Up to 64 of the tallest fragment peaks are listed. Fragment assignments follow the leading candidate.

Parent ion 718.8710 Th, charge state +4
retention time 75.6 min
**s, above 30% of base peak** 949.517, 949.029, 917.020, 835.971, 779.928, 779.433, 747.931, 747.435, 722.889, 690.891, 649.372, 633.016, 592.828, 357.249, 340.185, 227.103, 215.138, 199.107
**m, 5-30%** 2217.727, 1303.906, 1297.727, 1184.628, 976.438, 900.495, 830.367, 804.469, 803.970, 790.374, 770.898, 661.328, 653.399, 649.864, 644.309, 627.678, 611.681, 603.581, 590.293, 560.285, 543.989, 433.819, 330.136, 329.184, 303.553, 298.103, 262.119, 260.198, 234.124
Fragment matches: 260.20: y2 +LK, 357.25: y3 +P, 653.40: y6 +PAQ, 592.83: y10++, 1297.73: y11 +L, 649.37: y11++, 722.89: y12++ +M[Oxidation], 779.43: y13++ +L, 835.97: y14++ +L, 900.50: y15++ +E, 949.03: y16++ +P, 633.02: y16+++, 215.14: b2 +TL, 329.18: b3 +N, 590.29: b5 +FN, 661.33: b6 +A, 790.37: b7 +E, 976.44: b9 +GE, 690.89: y12-CH4SO++, 747.44: y13-CH4SO++, 803.97: y14-CH4SO++, 917.02: y16-CH4SO++, 644.31: b6-NH3, 830.37: b8-NH3, 199.11: int EP-CO, 227.10: int EP, 234.12: int NF-CO, 262.12: int NF, 340.19: int PEL, 747.93: y13-CH4SO++ iso1, 804.47: y14-CH4SO++ iso1
Candidate: TLNFNAEGEPELLM[Oxidation]LANW[Trp->Kynurenin]RPAQPLK, probable
Mods: oxidation on M14 and oxidation to kynurenine on W18
Formula: C128H202N34O39S
Error: -1.4 ppm
Share of listed intensity explained: 74%
Backbone bonds with an ion: 15 of 24
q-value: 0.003
Source protein: Carbonic anhydrase 2 (CA2, P00921)
Precursor neutral mass: 2871.455 Da
Order not shown by the fragments: T1-L2, F4-N5, G8-E9, A16-R19, P20-Q22, L24-K25

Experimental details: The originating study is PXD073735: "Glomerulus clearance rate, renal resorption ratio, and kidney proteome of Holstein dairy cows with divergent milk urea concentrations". organism=Bos taurus. Sample conditions: strain: German Holstein; material: kidney cortex and medulla; medium: total mixed ration, 15% crude protein. Digestion: trypsin. The peptides were measured on Q Exactive HF.